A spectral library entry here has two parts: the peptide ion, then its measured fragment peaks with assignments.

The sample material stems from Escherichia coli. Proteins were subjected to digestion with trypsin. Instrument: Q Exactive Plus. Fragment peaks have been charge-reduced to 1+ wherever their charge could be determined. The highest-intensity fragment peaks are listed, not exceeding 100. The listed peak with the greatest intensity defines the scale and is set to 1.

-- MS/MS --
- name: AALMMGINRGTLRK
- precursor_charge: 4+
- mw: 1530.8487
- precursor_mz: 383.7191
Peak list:
1276.699  0.63 <y(11)>, 1148.606  0.20, 1145.654  1.00 <y(10)>
1128.629  0.07 <y(10)-NH3>, 1017.563  0.46, 1014.617  0.80 <y(9)>
886.526  0.24, 740.384  0.26, 639.848  0.04
633.967  0.04, 630.338  0.02 <y(11)-NH3++>, 593.317  0.18
533.332  0.02, 521.282  0.02, 510.281  0.03
506.283  0.16, 499.298  0.04 <y(9)-NH3++>, 479.298  0.02 <y(8)++>
437.136  0.02, 427.239  0.04, 422.761  0.06 <y(7)++>
408.333  0.02, 374.691  0.03, 370.697  0.04
358.712  0.03, 339.216  0.02, 325.161  0.13
299.180  0.04, 295.103  0.10, 272.171  0.04
261.160  0.03, 256.167  0.05 <b(3)>, 253.646  0.12
240.134  0.02, 239.095  0.10, 237.125  0.02
233.165  0.02, 225.043  0.09, 221.086  0.03
217.137  0.18, 211.144  0.04, 205.120  0.03
199.180  0.14, 187.089  0.05, 186.088  0.09
185.165  0.02, 185.128  0.06 <internal-AL>, 178.054  0.03
175.119  0.13, 173.129  0.06, 171.113  0.02 <internal-GI>
169.134  0.29, 167.055  0.04, 158.498  0.04
158.092  0.15, 157.134  0.18 <internal-AL-CO>, 155.118  0.02
153.102  0.02, 149.074  0.02, 147.113  0.02 <y(1)>
143.118  0.02 <internal-GI-CO>, 143.081  0.12 <b(2)>, 141.066  0.02
136.076  0.12, 129.102  0.16 <y(1)-H2O>, 120.081  0.32
115.087  0.28 <a(2)>, 110.072  0.05, 104.053  0.27 <imm. M>
Conf.: 99%

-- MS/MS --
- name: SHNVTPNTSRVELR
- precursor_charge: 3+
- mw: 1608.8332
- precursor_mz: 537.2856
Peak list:
1592.810  0.07, 1547.683  0.02, 1533.771  0.04
1522.808  0.23 <y(13)>, 1385.749  1.00 <y(12)>, 1271.709  0.21 <y(11)>
1172.635  0.14 <y(10)>, 1098.538  0.01, 1071.597  0.16 <y(9)>
1054.561  0.02 <y(9)-NH3>, 936.405  0.04, 821.374  0.02
696.379  0.02, 684.862  0.02 <y(12)-NH3++>, 608.845  0.02
531.280  0.03 <parent-H2O+++>, 527.782  0.02 <y(9)-NH3++>, 525.607  0.05
519.601  0.06, 508.939  0.02, 504.109  0.07
491.938  0.02, 416.034  0.12, 415.034  0.05
360.029  0.04, 359.027  0.01, 339.142  0.04 <b(3)>
299.060  0.52, 288.203  0.09 <y(2)>, 282.052  0.04
281.051  0.03, 253.092  0.02, 239.095  0.01
225.098  0.34 <b(2)>, 214.117  0.01 <internal-NV>, 208.071  0.04
197.103  0.05 <a(2)>, 195.088  0.01, 175.119  0.05 <y(1)>
167.093  0.02, 167.055  0.06, 166.061  0.02
158.418  0.01, 149.045  0.03, 112.051  0.02
110.071  0.09 <imm. H>
Conf.: 99%

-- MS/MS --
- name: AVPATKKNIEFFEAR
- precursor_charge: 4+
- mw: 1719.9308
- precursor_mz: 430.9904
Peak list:
1550.832  0.79 <y(13)>, 1532.818  0.16 <y(13)-H2O>, 1453.779  0.27 <y(12)>
1436.757  0.06 <y(12)-NH3>, 1382.739  0.16 <y(11)>, 1281.693  0.05 <y(10)>
1176.639  0.03, 1153.595  0.09 <y(9)>, 1148.644  0.04
1103.623  0.02, 1029.573  0.14, 1025.502  0.08 <y(8)>
1001.573  0.11, 984.555  0.02, 932.513  0.02
911.458  0.06 <y(7)>, 882.503  0.18, 864.491  0.06
855.507  0.03, 798.377  0.21 <y(6)>, 785.447  0.04
780.368  0.03 <y(6)-H2O>, 753.462  0.05, 725.466  0.12
714.412  0.02, 683.364  0.01 <y(11)-NH3++>, 678.210  0.01
669.334  0.39 <y(5)>, 653.336  0.01, 648.998  0.02
613.292  0.10, 565.122  0.05, 545.303  0.02
522.267  0.22 <y(4)>, 506.283  0.03, 484.253  0.03
427.762  0.04, 421.728  0.02, 419.249  0.03
418.751  0.03, 415.036  0.02, 375.198  0.24 <y(3)>
361.026  0.15, 360.029  0.07, 359.027  0.04
357.187  0.03 <y(3)-H2O>, 356.192  0.02, 344.978  0.01
343.015  0.03, 335.171  0.01 <y(5)++>, 320.919  0.44
320.692  0.03, 318.922  0.23, 277.118  0.02 <internal-EF>
270.145  0.02 <internal-PAT>, 261.637  0.03 <y(4)++>, 249.158  0.02
247.129  0.02, 246.155  0.22 <y(2)>, 230.150  0.03 <internal-TK>
229.129  0.02 <y(2)-NH3>, 228.133  0.03 <internal-NI>, 210.950  0.46
208.953  1.00, 200.140  0.04 <internal-NI-CO>, 197.128  0.01 <internal-VP>
185.165  0.01, 175.119  0.08 <y(1)>, 171.112  0.18 <b(2)>
169.097  0.09 <internal-PA>, 158.092  0.03 <y(1)-NH3>, 143.118  0.70 <a(2)>
141.102  0.13 <internal-PA-CO>, 136.076  0.02, 134.045  0.09
129.102  0.11, 120.081  0.30 <imm. F>, 102.055  0.04 <imm. E>
101.071  0.02, 100.076  0.01
Conf.: 99%

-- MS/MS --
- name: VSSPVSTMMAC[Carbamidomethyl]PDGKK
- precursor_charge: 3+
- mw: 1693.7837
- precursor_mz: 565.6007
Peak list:
1817.931  0.25, 1716.885  0.06, 1601.851  0.05
1595.720  0.22 <y(15)>, 1508.692  0.31 <y(14)>, 1502.786  0.19
1491.669  0.05 <y(14)-NH3>, 1421.656  0.83 <y(13)>, 1401.741  0.52
1324.605  0.08 <y(12)>, 1324.593  0.03, 1225.540  0.46 <y(11)>
1191.607  1.00, 1191.594  0.08, 1173.580  0.05
1138.521  0.09, 1129.596  0.11, 1038.454  0.05
1037.468  0.11 <y(9)>, 1030.397  0.07, 1016.535  0.17
1003.305  0.03, 1002.315  0.03, 959.507  0.07
957.489  0.12, 906.423  0.20 <y(8)>, 890.274  0.12
889.266  0.07, 872.484  0.04, 842.459  0.06
804.398  0.06, 790.291  0.06, 789.361  0.04 <y(15)-H2O++>
775.376  0.18 <y(7)>, 759.400  0.47, 755.847  0.04
740.343  0.04, 704.344  0.04, 704.339  0.15 <y(6)>
689.354  0.08, 600.309  0.56, 561.298  0.43
547.781  0.08, 544.310  0.30 <y(5)>, 529.273  0.31
523.252  0.04, 504.276  0.08, 503.567  0.04 <y(14)+++>
497.566  0.07, 471.255  0.06, 469.314  0.05
414.270  0.03, 398.205  0.07 <internal-PDGK>, 391.194  0.26
360.224  0.06, 353.220  0.03, 343.235  0.04
332.229  0.09 <y(3)>, 329.182  0.07, 325.223  0.03
316.150  0.03, 311.172  0.07, 284.161  0.10 <internal-SPV>
266.150  0.05 <internal-SPV-H2O>, 261.973  0.61, 258.145  0.12
256.129  0.08 <b(3)-H2O>, 243.134  0.07, 242.150  0.04
240.134  0.08, 235.119  0.10, 228.135  0.05
217.082  0.08, 216.098  0.10, 215.140  0.08
201.123  0.07, 200.139  0.15, 197.128  0.14
189.086  0.04, 187.144  0.14, 187.108  0.17 <b(2)>
185.092  0.07, 183.149  0.09, 183.113  0.04
178.053  0.04, 175.119  0.12, 173.128  0.08
171.113  0.13, 169.134  0.16, 169.097  0.12 <b(2)-H2O>
159.113  0.18 <a(2)>, 155.118  0.03, 147.113  0.11 <y(1)>
142.123  0.03, 133.043  0.10 <imm. C(cam)>, 130.086  0.05 <y(1)-NH3>
129.102  0.09 <y(1)-H2O>, 129.066  0.03, 104.053  0.07 <imm. M>
101.071  0.05
Conf.: 99%